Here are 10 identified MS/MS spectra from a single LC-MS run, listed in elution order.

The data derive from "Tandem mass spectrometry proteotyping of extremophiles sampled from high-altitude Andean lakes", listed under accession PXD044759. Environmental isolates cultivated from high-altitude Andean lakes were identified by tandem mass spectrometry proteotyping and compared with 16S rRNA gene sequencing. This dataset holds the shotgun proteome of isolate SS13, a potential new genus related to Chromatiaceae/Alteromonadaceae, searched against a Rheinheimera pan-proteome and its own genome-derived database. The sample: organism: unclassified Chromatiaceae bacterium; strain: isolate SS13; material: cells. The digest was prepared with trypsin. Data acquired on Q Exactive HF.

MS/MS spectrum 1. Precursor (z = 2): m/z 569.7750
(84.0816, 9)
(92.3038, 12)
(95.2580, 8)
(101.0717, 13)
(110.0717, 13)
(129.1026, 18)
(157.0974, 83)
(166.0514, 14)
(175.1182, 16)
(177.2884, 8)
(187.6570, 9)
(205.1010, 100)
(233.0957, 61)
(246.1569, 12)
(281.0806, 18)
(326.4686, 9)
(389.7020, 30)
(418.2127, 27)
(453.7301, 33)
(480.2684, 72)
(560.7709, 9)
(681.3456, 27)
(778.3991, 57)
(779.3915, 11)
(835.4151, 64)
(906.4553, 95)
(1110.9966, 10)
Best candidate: TMAGPSNPHAR (confidence 0.99)
Calculated mass: 1137.5349 Da
Intensity explained: 73%
Backbone bonds with an ion: 7 of 10
Ion assignments: 110.0717 = Imm-H, 175.1182 = y1, 205.1010 = a2, 233.0957 = b2, 246.1569 = y2, 389.7020 = y7++, 418.2127 = y8++, 453.7301 = y9++, 480.2684 = y4, 560.7709 = prec-H2O++, 681.3456 = y6, 778.3991 = y7, 835.4151 = y8, 906.4553 = y9

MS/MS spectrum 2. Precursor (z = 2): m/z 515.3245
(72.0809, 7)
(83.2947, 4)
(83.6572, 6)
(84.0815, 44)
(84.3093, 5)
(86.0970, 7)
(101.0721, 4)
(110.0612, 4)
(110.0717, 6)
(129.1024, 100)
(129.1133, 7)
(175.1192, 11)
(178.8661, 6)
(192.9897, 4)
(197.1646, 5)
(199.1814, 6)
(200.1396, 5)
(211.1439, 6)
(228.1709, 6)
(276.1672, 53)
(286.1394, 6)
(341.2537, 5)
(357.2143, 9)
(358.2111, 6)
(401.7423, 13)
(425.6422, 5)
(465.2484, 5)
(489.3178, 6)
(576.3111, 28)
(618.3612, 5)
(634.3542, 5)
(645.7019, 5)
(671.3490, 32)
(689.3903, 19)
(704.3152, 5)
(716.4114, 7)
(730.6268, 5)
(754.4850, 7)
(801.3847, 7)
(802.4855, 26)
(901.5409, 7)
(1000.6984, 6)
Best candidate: KVLIGKDTR (confidence 0.90); KVIIGKDTR (confidence 0.05)
The sequence fits with Ile and with Leu.
Calculated mass: 1028.6342 Da
Intensity explained: 48%
Backbone bonds with an ion: 6 of 8
Ion assignments (first sequence): 72.0809 = Imm-V, 84.0815 = Imm-K-NH3, 86.0970 = Imm-L/I, 129.1133 = Imm-R, 175.1192 = y1, 211.1439 = b2-NH3, 228.1709 = b2, 276.1672 = y2, 341.2537 = b3, 401.7423 = y7++, 576.3111 = y5, 689.3903 = y6, 754.4850 = b7, 802.4855 = y7, 901.5409 = y8

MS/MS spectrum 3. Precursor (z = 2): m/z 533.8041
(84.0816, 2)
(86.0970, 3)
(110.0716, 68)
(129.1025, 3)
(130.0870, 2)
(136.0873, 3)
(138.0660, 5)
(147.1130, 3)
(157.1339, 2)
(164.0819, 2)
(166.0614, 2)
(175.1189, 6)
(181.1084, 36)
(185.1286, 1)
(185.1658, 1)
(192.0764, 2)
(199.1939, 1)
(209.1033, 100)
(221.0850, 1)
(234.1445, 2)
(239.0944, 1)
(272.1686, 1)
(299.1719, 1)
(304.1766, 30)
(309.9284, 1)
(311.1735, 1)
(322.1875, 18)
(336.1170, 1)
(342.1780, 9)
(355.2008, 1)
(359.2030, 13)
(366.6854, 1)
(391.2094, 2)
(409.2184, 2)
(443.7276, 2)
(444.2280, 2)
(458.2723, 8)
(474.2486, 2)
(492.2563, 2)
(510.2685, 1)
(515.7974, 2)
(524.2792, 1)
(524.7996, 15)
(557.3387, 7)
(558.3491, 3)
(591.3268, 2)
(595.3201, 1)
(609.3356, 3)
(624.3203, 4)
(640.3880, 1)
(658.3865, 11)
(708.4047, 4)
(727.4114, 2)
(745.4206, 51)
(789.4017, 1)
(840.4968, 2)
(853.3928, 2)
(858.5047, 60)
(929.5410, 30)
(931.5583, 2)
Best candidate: HAISTVVPSR (confidence 0.99)
Calculated mass: 1065.5931 Da
Intensity explained: 89%
Backbone bonds with an ion: 8 of 9
Ion assignments: 86.0970 = Imm-L/I, 110.0716 = Imm-H, 157.1339 = internal-AI-CO, 175.1189 = y1, 181.1084 = a2, 185.1286 = internal-AI, 209.1033 = b2, 304.1766 = b3-H2O, 322.1875 = b3, 342.1780 = y3-NH3, 359.2030 = y3, 391.2094 = b4-H2O, 409.2184 = b4, 458.2723 = y4, 492.2563 = b5-H2O, 510.2685 = b5, 524.7996 = prec-H2O++, 557.3387 = y5, 591.3268 = b6-H2O, 609.3356 = b6, 658.3865 = y6, 708.4047 = b7, 727.4114 = y7-H2O, 745.4206 = y7, 840.4968 = y8-H2O, 858.5047 = y8, 929.5410 = y9

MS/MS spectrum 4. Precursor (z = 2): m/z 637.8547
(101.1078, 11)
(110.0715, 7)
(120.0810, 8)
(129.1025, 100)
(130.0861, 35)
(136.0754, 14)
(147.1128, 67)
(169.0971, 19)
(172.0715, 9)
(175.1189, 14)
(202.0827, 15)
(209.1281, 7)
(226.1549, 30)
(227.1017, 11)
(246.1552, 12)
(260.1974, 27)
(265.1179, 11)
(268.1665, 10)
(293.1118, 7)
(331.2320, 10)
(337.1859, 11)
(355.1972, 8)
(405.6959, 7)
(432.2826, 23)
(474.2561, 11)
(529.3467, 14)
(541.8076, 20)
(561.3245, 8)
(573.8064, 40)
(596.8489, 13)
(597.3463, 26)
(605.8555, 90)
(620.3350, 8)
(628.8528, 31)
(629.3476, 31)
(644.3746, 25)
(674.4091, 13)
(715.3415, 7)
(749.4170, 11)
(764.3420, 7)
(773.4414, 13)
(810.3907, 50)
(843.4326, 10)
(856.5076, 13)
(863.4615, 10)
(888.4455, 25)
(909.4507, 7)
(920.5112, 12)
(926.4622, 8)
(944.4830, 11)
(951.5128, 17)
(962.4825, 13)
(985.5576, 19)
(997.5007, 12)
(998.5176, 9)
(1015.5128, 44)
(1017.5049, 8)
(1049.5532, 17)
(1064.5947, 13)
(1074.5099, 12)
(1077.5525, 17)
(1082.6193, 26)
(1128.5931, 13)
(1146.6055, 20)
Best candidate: KPEM[Oxidation]VLETAIK (confidence 0.99)
Calculated mass: 1273.6952 Da
Intensity explained: 64%
Backbone bonds with an ion: 9 of 10
Ion assignments: 101.1078 = a1, 129.1025 = y1-H2O, 130.0861 = y1-NH3, 147.1128 = y1, 209.1281 = b2-NH3, 226.1549 = b2, 227.1017 = internal-PE, 260.1974 = y2, 331.2320 = y3, 337.1859 = b3-H2O, 355.1972 = b3, 432.2826 = y4, 541.8076 = y10-CH4SO++, 561.3245 = y5, 573.8064 = y10++, 605.8555 = prec-CH4SO++, 628.8528 = prec-H2O++, 629.3476 = prec-NH3++, 674.4091 = y6, 843.4326 = b7, 856.5076 = y8-CH4SO, 920.5112 = y8, 926.4622 = b8-H2O, 944.4830 = b8, 951.5128 = b9-CH4SO, 985.5576 = y9-CH4SO, 997.5007 = b9-H2O, 1015.5128 = b9, 1049.5532 = y9, 1064.5947 = b10-CH4SO, 1128.5931 = b10, 1146.6055 = y10

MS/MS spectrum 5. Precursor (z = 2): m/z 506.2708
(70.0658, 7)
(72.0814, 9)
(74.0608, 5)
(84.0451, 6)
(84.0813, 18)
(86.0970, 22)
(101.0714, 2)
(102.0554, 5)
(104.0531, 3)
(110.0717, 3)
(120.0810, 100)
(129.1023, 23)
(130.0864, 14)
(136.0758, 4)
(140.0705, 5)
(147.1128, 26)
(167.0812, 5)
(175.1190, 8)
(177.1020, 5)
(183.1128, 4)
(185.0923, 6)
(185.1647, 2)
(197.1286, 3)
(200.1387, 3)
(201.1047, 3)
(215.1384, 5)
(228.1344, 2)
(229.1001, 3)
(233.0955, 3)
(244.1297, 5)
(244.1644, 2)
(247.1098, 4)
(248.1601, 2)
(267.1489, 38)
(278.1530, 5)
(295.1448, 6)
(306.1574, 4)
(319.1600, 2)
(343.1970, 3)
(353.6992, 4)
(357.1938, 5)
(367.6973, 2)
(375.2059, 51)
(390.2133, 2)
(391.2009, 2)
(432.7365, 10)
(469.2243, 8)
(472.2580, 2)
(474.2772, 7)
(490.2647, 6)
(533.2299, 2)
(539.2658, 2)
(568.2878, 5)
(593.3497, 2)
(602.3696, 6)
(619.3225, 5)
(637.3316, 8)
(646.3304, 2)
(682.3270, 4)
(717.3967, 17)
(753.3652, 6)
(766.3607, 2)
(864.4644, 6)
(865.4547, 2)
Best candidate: FFDKVPMK (confidence 0.99)
Calculated mass: 1010.5259 Da
Intensity explained: 72%
Backbone bonds with an ion: 7 of 7
Ion assignments: 70.0658 = Imm-P, 72.0814 = Imm-V, 84.0813 = Imm-K-NH3, 104.0531 = Imm-M, 120.0810 = Imm-F, 129.1023 = y1-H2O, 130.0864 = y1-NH3, 147.1128 = y1, 197.1286 = internal-VP, 201.1047 = internal-PM-CO, 229.1001 = internal-PM, 244.1297 = internal-DK, 267.1489 = a2, 278.1530 = y2, 295.1448 = b2, 343.1970 = internal-DKV, 357.1938 = y3-H2O, 367.6973 = b6++, 375.2059 = y3, 391.2009 = internal-FDK, 432.7365 = y7++, 474.2772 = y4, 490.2647 = internal-FDKV, 602.3696 = y5, 619.3225 = b5-H2O, 637.3316 = b5, 717.3967 = y6, 864.4644 = y7

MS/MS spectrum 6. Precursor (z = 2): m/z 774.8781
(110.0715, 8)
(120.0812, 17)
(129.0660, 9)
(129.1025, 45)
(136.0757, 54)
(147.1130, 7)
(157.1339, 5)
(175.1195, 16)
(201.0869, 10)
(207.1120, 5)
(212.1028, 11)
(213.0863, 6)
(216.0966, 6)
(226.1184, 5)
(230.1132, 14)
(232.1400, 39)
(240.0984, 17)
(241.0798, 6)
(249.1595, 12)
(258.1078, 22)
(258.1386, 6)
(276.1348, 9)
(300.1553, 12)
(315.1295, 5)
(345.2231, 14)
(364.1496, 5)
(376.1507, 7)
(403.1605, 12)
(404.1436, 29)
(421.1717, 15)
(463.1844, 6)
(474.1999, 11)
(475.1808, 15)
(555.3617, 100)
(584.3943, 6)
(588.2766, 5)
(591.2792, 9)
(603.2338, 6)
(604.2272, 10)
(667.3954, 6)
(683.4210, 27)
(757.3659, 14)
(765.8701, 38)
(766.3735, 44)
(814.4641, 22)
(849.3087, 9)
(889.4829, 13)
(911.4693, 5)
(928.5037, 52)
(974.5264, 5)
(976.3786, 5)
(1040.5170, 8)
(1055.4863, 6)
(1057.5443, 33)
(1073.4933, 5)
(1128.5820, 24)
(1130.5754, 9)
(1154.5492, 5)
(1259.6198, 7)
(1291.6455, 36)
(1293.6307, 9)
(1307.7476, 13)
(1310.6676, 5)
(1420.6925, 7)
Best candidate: QEYAENMQPIIGR (confidence 0.99)
Calculated mass: 1547.7402 Da
Intensity explained: 71%
Backbone bonds with an ion: 11 of 12
Ion assignments: 136.0757 = Imm-Y, 175.1195 = y1, 201.0869 = internal-AE, 226.1184 = internal-QP, 230.1132 = a2, 232.1400 = y2, 240.0984 = b2-H2O, 241.0798 = b2-NH3, 258.1078 = b2, 315.1295 = internal-AEN, 345.2231 = y3, 364.1496 = internal-EYA, 403.1605 = b3-H2O, 404.1436 = b3-NH3, 421.1717 = b3, 474.1999 = b4-H2O, 475.1808 = b4-NH3, 555.3617 = y5, 603.2338 = b5-H2O, 604.2272 = b5-NH3, 683.4210 = y6, 765.8701 = prec-H2O++, 766.3735 = prec-H2O++ isotope, 814.4641 = y7, 849.3087 = b7-NH3, 911.4693 = y8-NH3, 928.5037 = y8, 976.3786 = b8-H2O, 1040.5170 = y9-NH3, 1057.5443 = y9, 1128.5820 = y10, 1291.6455 = y11, 1420.6925 = y12

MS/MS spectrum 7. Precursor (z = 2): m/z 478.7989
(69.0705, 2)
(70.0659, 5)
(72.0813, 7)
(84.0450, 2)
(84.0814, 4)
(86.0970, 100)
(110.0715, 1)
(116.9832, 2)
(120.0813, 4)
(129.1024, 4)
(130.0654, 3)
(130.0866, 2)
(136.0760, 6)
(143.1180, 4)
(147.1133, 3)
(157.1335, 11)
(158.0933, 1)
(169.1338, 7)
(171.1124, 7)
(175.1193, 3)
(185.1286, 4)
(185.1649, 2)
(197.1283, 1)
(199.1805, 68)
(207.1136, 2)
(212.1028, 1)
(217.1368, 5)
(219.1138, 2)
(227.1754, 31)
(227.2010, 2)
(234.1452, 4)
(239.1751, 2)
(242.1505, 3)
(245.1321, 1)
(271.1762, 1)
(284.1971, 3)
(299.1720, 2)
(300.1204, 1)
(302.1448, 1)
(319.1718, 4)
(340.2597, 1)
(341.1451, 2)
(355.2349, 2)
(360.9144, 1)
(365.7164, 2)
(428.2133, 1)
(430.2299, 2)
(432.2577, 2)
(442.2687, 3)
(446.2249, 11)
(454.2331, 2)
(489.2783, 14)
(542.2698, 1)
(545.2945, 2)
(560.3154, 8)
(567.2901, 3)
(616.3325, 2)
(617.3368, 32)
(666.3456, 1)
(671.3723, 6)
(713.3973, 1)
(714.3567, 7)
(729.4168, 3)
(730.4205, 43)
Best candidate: LILGAGLSGR (confidence 0.99)
Calculated mass: 955.5815 Da
Intensity explained: 71%
Backbone bonds with an ion: 7 of 9
Ion assignments: 86.0970 = Imm-L/I, 143.1180 = internal-LG-CO, 158.0933 = y1-NH3, 171.1124 = internal-LG, 175.1193 = y1, 199.1805 = a2, 227.1754 = b2, 242.1505 = internal-LGA, 284.1971 = internal-ILG, 299.1720 = internal-LGAG, 302.1448 = y3-NH3, 319.1718 = y3, 340.2597 = b3, 355.2349 = internal-ILGA, 365.7164 = y8++, 432.2577 = y4, 489.2783 = y5, 560.3154 = y6, 617.3368 = y7, 713.3973 = y8-NH3, 730.4205 = y8

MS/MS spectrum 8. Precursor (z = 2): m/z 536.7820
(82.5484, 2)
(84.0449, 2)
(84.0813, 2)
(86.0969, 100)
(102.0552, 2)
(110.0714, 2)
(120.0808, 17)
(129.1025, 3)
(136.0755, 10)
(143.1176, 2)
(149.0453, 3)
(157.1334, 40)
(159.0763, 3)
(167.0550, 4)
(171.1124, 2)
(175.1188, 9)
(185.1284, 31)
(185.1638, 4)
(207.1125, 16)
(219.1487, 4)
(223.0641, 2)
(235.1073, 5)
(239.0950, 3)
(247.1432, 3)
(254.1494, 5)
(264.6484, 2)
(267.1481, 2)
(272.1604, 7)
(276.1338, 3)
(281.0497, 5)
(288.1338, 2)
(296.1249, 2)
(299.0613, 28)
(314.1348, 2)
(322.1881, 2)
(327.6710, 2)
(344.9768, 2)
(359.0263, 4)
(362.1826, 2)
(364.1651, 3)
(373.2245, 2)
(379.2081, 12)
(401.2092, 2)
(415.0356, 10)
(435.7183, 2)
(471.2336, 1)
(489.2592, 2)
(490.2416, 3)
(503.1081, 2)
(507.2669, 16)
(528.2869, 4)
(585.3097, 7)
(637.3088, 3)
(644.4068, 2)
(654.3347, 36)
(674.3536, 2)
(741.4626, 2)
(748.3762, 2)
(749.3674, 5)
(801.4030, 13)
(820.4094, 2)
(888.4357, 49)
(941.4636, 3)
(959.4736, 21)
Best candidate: IASFFQGFR (confidence 0.99)
Calculated mass: 1071.5502 Da
Intensity explained: 75%
Backbone bonds with an ion: 8 of 8
Ion assignments: 84.0449 = Imm-Q-NH3, 86.0969 = Imm-L/I, 120.0808 = Imm-F, 157.1334 = a2, 159.0763 = internal-AS, 175.1188 = y1, 185.1284 = b2, 207.1125 = internal-SF-CO, 235.1073 = internal-SF, 254.1494 = b3-H2O, 272.1604 = b3, 276.1338 = internal-FQ, 322.1881 = y2, 327.6710 = y5++, 362.1826 = y3-NH3, 379.2081 = y3, 401.2092 = y6++, 435.7183 = y7-H2O++, 471.2336 = y8-H2O++, 489.2592 = y4-H2O, 490.2416 = y4-NH3, 507.2669 = y4, 637.3088 = y5-NH3, 654.3347 = y5, 801.4030 = y6, 888.4357 = y7, 941.4636 = y8-H2O, 959.4736 = y8

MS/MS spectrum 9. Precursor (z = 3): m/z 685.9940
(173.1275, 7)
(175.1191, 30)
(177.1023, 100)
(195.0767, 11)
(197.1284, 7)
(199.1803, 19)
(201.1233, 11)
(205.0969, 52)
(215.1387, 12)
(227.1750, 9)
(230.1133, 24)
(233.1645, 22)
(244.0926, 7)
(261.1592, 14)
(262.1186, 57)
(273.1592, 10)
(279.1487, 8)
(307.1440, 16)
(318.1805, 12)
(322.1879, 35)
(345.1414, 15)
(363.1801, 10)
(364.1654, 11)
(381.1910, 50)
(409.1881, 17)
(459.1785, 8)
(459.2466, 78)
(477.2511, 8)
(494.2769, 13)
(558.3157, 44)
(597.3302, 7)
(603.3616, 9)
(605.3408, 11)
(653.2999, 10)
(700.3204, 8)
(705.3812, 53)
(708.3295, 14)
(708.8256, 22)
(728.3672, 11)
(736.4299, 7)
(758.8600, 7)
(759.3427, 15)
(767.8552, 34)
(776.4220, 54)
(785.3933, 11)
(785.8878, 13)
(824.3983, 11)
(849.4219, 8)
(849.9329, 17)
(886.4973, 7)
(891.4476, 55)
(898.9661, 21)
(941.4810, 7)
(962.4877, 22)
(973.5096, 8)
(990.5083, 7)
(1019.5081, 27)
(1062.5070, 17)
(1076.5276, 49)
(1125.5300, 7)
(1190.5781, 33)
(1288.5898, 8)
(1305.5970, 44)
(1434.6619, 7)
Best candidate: GFGFITQDNGGADAFVHFR (confidence 0.99)
Calculated mass: 2054.9599 Da
Intensity explained: 75%
Backbone bonds with an ion: 16 of 18
Ion assignments: 175.1191 = y1, 177.1023 = a2, 197.1284 = internal-IT-H2O, 205.0969 = b2, 215.1387 = internal-IT, 230.1133 = internal-TQ, 233.1645 = internal-FI-CO, 244.0926 = internal-QD, 261.1592 = internal-FI, 262.1186 = b3, 318.1805 = internal-GFI, 322.1879 = y2, 345.1414 = internal-TQD, 381.1910 = a4, 409.1881 = b4, 459.2466 = y3, 558.3157 = y4, 653.2999 = y12++, 705.3812 = y5, 708.3295 = y13-H2O++, 708.8256 = y13-NH3++, 759.3427 = y14-NH3++, 767.8552 = y14++, 776.4220 = y6, 824.3983 = y15++, 891.4476 = y7, 962.4877 = y8, 1019.5081 = y9, 1076.5276 = y10, 1190.5781 = y11, 1305.5970 = y12

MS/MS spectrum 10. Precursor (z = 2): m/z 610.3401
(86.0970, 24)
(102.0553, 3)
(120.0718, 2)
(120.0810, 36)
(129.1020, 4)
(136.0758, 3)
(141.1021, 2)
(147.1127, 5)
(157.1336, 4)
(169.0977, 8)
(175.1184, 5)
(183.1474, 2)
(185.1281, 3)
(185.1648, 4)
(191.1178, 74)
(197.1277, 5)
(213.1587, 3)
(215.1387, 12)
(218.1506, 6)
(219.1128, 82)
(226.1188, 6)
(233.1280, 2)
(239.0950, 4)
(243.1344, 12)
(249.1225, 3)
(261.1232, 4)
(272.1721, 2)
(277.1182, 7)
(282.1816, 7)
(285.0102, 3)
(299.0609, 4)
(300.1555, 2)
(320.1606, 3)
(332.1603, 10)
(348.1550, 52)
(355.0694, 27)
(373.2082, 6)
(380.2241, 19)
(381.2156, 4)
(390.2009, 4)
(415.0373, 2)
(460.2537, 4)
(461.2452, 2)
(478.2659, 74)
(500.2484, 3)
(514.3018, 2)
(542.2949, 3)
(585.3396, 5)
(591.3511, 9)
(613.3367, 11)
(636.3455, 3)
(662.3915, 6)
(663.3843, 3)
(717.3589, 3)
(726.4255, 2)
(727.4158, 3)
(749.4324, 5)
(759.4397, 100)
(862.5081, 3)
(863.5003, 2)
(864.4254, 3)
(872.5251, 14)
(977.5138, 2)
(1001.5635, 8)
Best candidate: AFELPALPYAK (confidence 0.99)
Calculated mass: 1218.6649 Da
Intensity explained: 84%
Backbone bonds with an ion: 9 of 10
Ion assignments: 86.0970 = Imm-L/I, 102.0553 = Imm-E, 120.0810 = Imm-F, 129.1020 = y1-H2O, 136.0758 = Imm-Y, 141.1021 = internal-PA-CO, 147.1127 = y1, 157.1336 = internal-AL-CO, 169.0977 = internal-PA, 185.1281 = internal-AL, 191.1178 = a2, 215.1387 = internal-EL-CO, 218.1506 = y2, 219.1128 = b2, 233.1280 = internal-PY-CO, 243.1344 = internal-EL, 249.1225 = internal-FE-CO, 261.1232 = internal-PY, 277.1182 = internal-FE, 282.1816 = internal-LPA, 320.1606 = a3, 332.1603 = internal-PYA, 348.1550 = b3, 380.2241 = y7++, 381.2156 = y3, 390.2009 = internal-FEL, 460.2537 = y4-H2O, 461.2452 = b4, 478.2659 = y4, 542.2949 = internal-PALPY, 591.3511 = y5, 613.3367 = internal-PALPYA, 662.3915 = y6, 759.4397 = y7, 872.5251 = y8, 1001.5635 = y9